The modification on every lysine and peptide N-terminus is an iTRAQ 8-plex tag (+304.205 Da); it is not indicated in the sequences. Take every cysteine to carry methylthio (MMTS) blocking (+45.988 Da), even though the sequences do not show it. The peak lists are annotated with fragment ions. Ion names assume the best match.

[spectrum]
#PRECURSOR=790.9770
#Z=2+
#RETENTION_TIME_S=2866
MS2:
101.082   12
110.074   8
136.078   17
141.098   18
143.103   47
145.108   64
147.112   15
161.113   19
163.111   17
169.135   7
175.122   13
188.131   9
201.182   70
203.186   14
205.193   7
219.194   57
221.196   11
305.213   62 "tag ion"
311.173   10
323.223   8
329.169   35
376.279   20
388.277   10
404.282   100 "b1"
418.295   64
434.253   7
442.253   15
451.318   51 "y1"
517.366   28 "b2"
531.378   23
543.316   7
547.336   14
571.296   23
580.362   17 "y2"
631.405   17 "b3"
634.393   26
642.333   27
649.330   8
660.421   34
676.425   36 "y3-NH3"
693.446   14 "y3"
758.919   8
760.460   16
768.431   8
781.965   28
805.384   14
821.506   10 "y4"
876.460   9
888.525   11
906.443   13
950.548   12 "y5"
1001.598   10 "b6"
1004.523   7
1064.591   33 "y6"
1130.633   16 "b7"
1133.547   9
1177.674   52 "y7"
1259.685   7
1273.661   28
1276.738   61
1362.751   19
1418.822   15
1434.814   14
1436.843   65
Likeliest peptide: VINEQLEK
Est. probability: 0.99
Competing matches: none in contention
Formula: C56[13C]14H121N17[15N]2O21 | Calculated monoisotopic mass: 1579.9395 Da | Mass error: -0.0 ppm | Matched intensity: 30% | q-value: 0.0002 | Residues whose order the peaks leave open: none

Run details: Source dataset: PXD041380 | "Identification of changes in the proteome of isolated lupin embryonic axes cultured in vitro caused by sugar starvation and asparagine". Organisms in this study: Lupinus albus and Lupinus mutabilis. Axes ground in liquid nitrogen, Tris buffer extraction, TCA/acetone precipitation, FASP digestion, iTRAQ 8plex labelling, pooled, high-pH reversed-phase fractionation (25 fractions), LC-MS/MS on Q Exactive. Sample conditions: material: embryonic axes; time: 96 h in vitro culture; medium: Heller medium. Digested with trypsin. Spectra from Q Exactive.